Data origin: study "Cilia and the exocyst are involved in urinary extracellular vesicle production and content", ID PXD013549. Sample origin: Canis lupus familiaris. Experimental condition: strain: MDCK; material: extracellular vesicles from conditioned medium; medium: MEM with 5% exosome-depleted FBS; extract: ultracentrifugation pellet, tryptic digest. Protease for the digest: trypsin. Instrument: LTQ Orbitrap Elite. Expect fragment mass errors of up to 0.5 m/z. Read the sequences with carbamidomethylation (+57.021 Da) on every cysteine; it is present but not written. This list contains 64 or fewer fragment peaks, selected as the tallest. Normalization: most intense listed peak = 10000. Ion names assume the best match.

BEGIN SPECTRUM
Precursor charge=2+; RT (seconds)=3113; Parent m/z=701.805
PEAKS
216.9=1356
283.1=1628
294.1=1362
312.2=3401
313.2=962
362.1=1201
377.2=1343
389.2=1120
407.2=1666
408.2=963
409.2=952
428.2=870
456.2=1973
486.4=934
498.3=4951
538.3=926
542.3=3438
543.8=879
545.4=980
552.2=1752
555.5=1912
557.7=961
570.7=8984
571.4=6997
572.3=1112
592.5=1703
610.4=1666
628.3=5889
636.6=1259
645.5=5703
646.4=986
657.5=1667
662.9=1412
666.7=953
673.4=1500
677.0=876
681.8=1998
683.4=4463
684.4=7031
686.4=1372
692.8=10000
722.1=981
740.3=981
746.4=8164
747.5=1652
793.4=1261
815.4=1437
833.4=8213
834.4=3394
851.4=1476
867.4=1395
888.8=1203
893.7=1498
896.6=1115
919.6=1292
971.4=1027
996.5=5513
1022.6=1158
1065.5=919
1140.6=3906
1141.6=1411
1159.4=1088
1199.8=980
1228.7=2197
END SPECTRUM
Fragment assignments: y2 +HR 312.2 | y4 +GE 498.3 | y5 +F 645.5 | y6 +T 746.4 | y7 +S 833.4 | y8 +Y 996.5 | y10 +GS 1140.6 | y10^2 570.7 | y11^2 +D 628.3 | b4 407.2 | b6 +YS 657.5 | b11 1228.7 | b4-H2O 389.2 | b5-H2O 552.2 | b7-H2O 740.3 | y9^2 or a5 542.3 | precursor-H2O^2 692.8 | y5 isotope 646.4 | y6 isotope 747.5 | y7 isotope 834.4 | y10 isotope 1141.6
Putative peptide: FDGSYSTFGEHR (99%)
Molecular formula: C62H83N17O21
Theoretical neutral mass: 1401.5949 Da
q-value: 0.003
Protein match: Alpha-2-macroglobulin (A2M, Q7SIH1)
Protein positions: 1058-1069
Protein's organism: Bos taurus
Order taken from the database: G3-S4, G9-E10